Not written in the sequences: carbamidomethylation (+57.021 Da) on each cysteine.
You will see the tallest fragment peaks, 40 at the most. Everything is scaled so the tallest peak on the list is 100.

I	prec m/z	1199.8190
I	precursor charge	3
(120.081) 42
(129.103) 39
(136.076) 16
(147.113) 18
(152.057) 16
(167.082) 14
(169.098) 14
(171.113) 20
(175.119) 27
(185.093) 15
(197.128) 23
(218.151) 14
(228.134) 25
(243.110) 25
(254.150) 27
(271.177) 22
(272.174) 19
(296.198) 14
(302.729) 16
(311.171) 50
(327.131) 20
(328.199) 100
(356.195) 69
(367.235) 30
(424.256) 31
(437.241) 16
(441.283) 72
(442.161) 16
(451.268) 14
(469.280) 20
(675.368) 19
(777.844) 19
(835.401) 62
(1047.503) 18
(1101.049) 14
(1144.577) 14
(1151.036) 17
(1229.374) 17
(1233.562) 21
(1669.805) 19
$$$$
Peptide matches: unassigned
Precursor neutral mass: 3596.435 Da

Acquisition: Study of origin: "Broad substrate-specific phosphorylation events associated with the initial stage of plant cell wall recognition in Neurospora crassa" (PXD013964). Sample source (organism): Neurospora crassa. The sample: strain: FGSC 2489; genotype: wild type; medium: Vogel's salts, pre-grown on 2% sucrose; treatment: cellobiose; dose: 0.5%; time: 2 minute; extract: IMAC phosphopeptide enrichment. Proteins were digested with trypsin. Recorded on Q Exactive.